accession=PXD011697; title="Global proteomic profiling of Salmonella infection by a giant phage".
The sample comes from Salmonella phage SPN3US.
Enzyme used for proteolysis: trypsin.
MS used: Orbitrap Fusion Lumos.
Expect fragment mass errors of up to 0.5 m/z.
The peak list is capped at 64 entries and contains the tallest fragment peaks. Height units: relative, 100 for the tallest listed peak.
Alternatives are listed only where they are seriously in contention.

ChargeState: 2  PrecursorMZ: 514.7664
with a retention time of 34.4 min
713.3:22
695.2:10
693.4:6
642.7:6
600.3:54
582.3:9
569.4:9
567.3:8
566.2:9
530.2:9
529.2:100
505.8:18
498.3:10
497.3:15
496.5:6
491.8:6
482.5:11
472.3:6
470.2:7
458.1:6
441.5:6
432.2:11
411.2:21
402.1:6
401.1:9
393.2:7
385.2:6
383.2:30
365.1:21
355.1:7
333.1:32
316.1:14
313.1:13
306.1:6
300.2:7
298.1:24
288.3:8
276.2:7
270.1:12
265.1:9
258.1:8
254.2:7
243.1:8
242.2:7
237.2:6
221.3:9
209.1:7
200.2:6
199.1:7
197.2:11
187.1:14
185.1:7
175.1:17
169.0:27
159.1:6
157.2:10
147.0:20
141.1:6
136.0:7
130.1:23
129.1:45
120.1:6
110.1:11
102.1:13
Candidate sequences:
  EGELAPVGEK (secure, 99%)
Modified residues: none
Formula: C44H73N11O17
Calculated mass: 1027.5186 Da
Error: -0.3 ppm
Cleavages seen: 8 of 9
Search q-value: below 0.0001
Protein match: Uncharacterized protein (SPN3US_0220, G5DEW3)
Residues: 125-134
Species: Salmonella phage
Measured neutral mass: 1027.518 Da
Explained peaks:
713.3:22 "y7"
695.2:10 "n/a"
693.4:6 "n/a"
642.7:6 "n/a"
600.3:54 "y6"
582.3:9 "y6-H2O"
569.4:9 "n/a"
567.3:8 "n/a"
566.2:9 "n/a"
530.2:9 "y5 isotope"
529.2:100 "y5"
505.8:18 "precursor-H2O(2+)"
498.3:10 "n/a"
497.3:15 "n/a"
496.5:6 "n/a"
491.8:6 "n/a"
482.5:11 "n/a"
472.3:6 "n/a"
470.2:7 "n/a"
458.1:6 "n/a"
441.5:6 "n/a"
432.2:11 "y4"
411.2:21 "b4-H2O"
402.1:6 "n/a"
401.1:9 "a4"
393.2:7 "n/a"
385.2:6 "n/a"
383.2:30 "n/a"
365.1:21 "n/a"
355.1:7 "n/a"
333.1:32 "y3"
316.1:14 "b3 or y3-NH3"
313.1:13 "n/a"
306.1:6 "n/a"
300.2:7 "n/a"
298.1:24 "b3-H2O"
288.3:8 "n/a"
276.2:7 "y2"
270.1:12 "n/a"
265.1:9 "y5(2+)"
258.1:8 "y2-H2O"
254.2:7 "n/a"
243.1:8 "n/a"
242.2:7 "n/a"
237.2:6 "n/a"
221.3:9 "n/a"
209.1:7 "n/a"
200.2:6 "n/a"
199.1:7 "n/a"
197.2:11 "n/a"
187.1:14 "b2"
185.1:7 "n/a"
175.1:17 "n/a"
169.0:27 "b2-H2O"
159.1:6 "a2"
157.2:10 "n/a"
147.0:20 "y1"
141.1:6 "n/a"
136.0:7 "n/a"
130.1:23 "n/a"
129.1:45 "y1-H2O"
120.1:6 "n/a"
110.1:11 "n/a"
102.1:13 "a1"